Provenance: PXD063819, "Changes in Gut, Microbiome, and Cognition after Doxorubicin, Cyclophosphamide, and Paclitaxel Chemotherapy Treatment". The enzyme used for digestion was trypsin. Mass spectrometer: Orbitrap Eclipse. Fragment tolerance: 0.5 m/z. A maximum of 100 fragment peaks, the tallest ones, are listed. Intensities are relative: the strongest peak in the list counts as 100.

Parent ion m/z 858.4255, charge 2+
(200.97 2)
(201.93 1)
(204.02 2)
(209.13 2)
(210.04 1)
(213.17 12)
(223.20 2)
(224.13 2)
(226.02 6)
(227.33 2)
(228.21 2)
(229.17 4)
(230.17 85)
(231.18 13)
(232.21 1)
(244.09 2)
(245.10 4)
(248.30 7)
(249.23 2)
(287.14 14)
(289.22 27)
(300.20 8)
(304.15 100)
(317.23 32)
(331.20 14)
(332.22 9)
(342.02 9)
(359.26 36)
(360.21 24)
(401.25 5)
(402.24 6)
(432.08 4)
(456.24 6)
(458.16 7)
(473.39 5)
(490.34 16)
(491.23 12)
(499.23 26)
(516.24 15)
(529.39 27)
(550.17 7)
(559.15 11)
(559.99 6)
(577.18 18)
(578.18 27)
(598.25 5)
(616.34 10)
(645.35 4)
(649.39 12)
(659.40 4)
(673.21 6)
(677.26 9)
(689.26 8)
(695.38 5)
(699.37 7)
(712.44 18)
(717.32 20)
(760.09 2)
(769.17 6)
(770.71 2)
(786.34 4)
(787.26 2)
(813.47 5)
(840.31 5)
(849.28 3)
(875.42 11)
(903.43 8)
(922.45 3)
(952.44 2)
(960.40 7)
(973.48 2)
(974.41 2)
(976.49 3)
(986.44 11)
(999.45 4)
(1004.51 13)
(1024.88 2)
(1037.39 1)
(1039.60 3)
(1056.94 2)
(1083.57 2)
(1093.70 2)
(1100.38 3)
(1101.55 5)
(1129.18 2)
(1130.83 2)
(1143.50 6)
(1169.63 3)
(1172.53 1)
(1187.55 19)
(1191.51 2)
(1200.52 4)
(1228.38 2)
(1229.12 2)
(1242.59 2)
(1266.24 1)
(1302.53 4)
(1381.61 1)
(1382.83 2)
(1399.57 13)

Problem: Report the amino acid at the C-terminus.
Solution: Residue: arginine (R).

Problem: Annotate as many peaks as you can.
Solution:
304.15 y2 +ER
516.24 y4 +PD
712.44 y6 +PV
813.47 y7 +T
999.45 y8 +W
1187.55 y10 +ST
1302.53 y11 +D
1399.57 y12 +P
317.23 b1 +(tmt)-S
529.39 b3 +PD
616.34 b4 +S
717.32 b5 +T
903.43 b6 +W
1004.51 b7 +T
1101.55 b8 +P
1200.52 b9 +V
287.14 y2-NH3
401.25 y3-H2O
402.24 y3-NH3
499.23 y4-NH3
695.38 y6-NH3
1169.63 y10-H2O
1381.61 y12-H2O
699.37 b5-H2O
986.44 b7-H2O
289.22 a1
875.42 a6
976.49 a7

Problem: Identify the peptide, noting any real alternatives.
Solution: (tmt)-SPDSTWTPVPDER (0.99)

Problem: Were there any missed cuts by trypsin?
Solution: Zero.